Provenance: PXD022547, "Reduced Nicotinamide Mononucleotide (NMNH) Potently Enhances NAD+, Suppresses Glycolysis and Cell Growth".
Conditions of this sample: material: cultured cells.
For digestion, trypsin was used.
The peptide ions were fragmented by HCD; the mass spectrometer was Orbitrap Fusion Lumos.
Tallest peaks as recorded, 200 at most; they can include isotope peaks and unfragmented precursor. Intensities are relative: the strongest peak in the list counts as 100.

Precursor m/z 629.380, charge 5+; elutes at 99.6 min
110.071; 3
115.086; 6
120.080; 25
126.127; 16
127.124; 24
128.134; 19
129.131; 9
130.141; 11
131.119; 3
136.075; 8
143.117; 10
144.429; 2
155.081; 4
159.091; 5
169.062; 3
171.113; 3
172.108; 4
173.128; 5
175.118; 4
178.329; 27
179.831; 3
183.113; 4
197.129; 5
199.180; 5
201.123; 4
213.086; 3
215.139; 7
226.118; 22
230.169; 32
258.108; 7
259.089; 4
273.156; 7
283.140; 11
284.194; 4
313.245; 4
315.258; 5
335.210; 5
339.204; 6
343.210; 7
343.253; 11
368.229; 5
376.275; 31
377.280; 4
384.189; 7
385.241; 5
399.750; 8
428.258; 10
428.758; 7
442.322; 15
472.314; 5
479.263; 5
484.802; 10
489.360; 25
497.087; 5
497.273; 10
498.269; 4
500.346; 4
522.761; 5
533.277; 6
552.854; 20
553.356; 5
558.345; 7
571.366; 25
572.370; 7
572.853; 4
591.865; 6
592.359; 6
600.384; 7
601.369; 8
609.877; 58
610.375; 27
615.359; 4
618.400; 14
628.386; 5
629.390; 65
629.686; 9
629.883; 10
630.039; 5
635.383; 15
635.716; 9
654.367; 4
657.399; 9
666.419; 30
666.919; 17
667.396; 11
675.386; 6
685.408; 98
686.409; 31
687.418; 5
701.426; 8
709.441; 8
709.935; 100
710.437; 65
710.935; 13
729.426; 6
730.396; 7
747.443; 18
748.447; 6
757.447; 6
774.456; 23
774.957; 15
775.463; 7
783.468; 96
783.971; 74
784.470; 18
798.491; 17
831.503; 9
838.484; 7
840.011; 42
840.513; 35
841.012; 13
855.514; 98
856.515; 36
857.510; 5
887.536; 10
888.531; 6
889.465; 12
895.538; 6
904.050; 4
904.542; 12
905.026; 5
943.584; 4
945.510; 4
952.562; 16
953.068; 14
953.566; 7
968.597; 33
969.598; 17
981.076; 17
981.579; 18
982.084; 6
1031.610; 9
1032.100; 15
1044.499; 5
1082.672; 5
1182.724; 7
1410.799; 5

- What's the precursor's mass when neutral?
  Evaluating 5 × (m/z − 1.00728) gives 3141.864 Da.

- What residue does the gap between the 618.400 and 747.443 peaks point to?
  The distance between the peaks is 129.043, which fits the residue mass of glutamate (E), 129.043.

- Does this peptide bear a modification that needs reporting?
  Yes, the peptide has a TMT 6/10/11-plex tag on the N-terminus, a TMT 6/10/11-plex tag on K18 and a TMT 6/10/11-plex tag on K22.

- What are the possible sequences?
  [TMT6plex]-IVENLGILTGPQLFSLNK[TMT6plex]EELK[TMT6plex]
Match probability: 99%

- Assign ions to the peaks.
  120.080 → imm F
126.127 → tag reporter
127.124 → tag reporter
128.134 → tag reporter
129.131 → tag reporter
130.141 → tag reporter
143.117 → int LG-CO
155.081 → int GP
171.113 → int LG
173.128 → int SL-CO
183.113 → int SL-H2O
197.129 → int LT-H2O
201.123 → int SL
215.139 → int LT
226.118 → int PQ
230.169 → cleaved tag
283.140 → int GPQ
315.258 → a1
339.204 → int PQL
343.253 → b1
376.275 → y1
377.280 → y1 13C
384.189 → int TGPQ
442.322 → b2
489.360 → y2
552.854 → y5++
553.356 → y5++ 13C
571.366 → b3
572.370 → b3 13C
601.369 → y3-NH3
609.877 → y6++
610.375 → y6++ 13C
618.400 → y3
635.383 → y12+++
635.716 → y12+++ 13C
666.419 → y7++
666.919 → y7++ 13C
667.396 → b4-H2O
685.408 → b4
686.409 → b4 13C
687.418 → b4 13C2
701.426 → y8-NH3++
709.935 → y8++
710.437 → y8++ 13C
710.935 → y8++ 13C2
730.396 → int NK[TMT6plex]EE
747.443 → y4
748.447 → y4 13C
774.456 → y9-H2O++
774.957 → y9-H2O++ 13C
775.463 → y9-H2O++ 13C2
783.468 → y9++
783.971 → y9++ 13C
784.470 → y9++ 13C2
798.491 → b5
831.503 → y10-NH3++
838.484 → b6-NH3
840.011 → y10++
840.513 → y10++ 13C
841.012 → y10++ 13C2
855.514 → b6
856.515 → b6 13C
952.562 → y12++
953.068 → y12++ 13C
953.566 → y12++ 13C2
968.597 → b7
969.598 → b7 13C
981.076 → y13++
981.579 → y13++ 13C
982.084 → y13++ 13C2
1031.610 → y14++
1182.724 → b9

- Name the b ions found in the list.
  b1, b2, b3, b4, b5, b6, b7 and b9.

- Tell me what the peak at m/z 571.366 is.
  m/z 571.366 is b3: the first 3 residues (IVE), charge 1+.

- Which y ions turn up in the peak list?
  y1, y2, y3, y4, y5, y6, y7, y8, y9, y10, y12, y13 and y14.